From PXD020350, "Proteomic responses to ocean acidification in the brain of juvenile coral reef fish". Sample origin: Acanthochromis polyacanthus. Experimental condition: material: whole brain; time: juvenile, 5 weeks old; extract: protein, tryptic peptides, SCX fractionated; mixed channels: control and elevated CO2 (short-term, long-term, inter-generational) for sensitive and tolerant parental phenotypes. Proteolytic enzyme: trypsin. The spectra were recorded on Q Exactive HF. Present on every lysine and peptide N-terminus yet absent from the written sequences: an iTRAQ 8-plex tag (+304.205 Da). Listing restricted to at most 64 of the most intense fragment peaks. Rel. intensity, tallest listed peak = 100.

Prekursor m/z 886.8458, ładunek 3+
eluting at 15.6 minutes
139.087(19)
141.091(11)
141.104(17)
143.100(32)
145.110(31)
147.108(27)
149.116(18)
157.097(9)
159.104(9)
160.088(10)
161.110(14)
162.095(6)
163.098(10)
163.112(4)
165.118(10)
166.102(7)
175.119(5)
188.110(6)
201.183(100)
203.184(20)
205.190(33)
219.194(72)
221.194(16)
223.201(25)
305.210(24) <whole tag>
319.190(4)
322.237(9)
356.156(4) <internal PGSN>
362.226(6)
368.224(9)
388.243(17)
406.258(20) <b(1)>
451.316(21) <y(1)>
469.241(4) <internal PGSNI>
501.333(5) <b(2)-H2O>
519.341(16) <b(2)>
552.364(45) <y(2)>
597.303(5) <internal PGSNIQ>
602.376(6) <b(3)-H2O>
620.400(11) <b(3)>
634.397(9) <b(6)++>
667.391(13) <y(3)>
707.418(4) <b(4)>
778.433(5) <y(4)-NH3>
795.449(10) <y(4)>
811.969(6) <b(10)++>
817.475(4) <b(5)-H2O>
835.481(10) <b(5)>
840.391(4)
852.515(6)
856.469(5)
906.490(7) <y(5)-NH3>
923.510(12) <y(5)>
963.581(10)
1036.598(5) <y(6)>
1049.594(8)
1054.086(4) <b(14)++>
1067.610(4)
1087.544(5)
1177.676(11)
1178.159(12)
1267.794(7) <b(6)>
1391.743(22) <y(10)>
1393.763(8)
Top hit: TLTSQKPGSNIQQDTK (prob. 99%)
Modified residues: only the fixed ones | Error: +1.5 ppm | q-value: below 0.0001